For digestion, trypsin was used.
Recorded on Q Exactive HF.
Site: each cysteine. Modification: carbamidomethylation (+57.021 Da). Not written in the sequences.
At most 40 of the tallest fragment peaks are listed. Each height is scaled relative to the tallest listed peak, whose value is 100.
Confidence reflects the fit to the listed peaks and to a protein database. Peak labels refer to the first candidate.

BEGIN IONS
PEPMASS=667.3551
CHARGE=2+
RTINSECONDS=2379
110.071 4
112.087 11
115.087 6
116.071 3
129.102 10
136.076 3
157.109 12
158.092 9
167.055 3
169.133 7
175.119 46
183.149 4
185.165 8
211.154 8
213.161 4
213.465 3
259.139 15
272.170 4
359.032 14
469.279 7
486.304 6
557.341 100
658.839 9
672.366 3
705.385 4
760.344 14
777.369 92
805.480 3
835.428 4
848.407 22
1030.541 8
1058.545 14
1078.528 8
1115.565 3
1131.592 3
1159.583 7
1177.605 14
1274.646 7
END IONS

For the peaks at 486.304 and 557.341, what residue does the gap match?
Gap: 71.037 | Match: alanine (A) | Residue mass: 71.037

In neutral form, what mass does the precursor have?
From (m/z − 1.00728) × 2 we get 1332.696 Da.

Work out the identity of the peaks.
y1: 175.12
y4: 486.30
y5: 557.34
y6: 672.37
y7: 835.43
y9: 1078.53
y10: 1177.61
b6: 777.37
b7: 848.41
b9: 1058.55
b10: 1159.58
y1-H2O: 157.11
y1-NH3: 158.09
y2-NH3: 259.14
y4-NH3: 469.28
b6-NH3: 760.34
a10: 1131.59
p-NH3^2+: 658.84
R-NH3 immonium: 112.09
Y immonium: 136.08

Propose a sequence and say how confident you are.
RVGWYDAPITR (confidence 0.99)